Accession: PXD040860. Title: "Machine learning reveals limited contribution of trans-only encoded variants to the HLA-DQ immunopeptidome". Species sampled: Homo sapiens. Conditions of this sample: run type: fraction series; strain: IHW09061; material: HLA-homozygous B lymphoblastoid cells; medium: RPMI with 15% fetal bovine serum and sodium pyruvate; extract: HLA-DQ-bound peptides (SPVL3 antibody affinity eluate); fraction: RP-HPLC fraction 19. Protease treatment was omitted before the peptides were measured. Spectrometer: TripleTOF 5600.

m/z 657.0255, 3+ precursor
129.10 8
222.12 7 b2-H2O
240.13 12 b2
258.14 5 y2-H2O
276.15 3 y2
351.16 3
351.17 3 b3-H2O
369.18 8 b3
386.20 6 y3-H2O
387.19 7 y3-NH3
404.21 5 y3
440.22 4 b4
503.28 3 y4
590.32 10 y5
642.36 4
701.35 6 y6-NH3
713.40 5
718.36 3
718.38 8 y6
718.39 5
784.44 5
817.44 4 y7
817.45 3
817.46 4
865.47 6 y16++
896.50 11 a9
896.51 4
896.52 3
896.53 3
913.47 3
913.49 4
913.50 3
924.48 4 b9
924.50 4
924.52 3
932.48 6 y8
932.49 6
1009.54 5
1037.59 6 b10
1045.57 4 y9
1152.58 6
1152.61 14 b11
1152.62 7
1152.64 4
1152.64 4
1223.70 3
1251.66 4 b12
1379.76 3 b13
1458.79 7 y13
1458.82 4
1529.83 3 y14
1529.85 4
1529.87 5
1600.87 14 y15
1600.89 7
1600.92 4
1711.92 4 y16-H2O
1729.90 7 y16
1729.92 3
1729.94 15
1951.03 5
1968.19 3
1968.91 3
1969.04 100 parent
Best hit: [Gln->pyro-Glu]-QKEAASRGILDVQSVQEK
How sure: firm
Next best: none
Mass error: +13.7 ppm
Intensity explained: 65%
Species: Homo sapiens
Residues the ladder does not order: Q1-K2, S6-I9, E17-K18